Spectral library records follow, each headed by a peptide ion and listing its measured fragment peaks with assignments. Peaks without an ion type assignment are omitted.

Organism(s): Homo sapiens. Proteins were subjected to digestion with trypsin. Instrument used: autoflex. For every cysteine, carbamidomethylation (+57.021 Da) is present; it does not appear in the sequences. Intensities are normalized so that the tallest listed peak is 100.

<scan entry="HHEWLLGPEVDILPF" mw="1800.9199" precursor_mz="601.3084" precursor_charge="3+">
<mzs>263.1361 550.2639 554.2829 657.3133 703.3293 713.8549 816.4074 873.4332 1313.6249</mzs>
<intensities>56 22 19 100 65 29 46 23 20</intensities>
<assignment>"y2" "b9++" "internal-PEVDI" "b11++" "b5" "b12++" "b6" "b7" "b11"</assignment>
</scan>
ID confidence: 0.99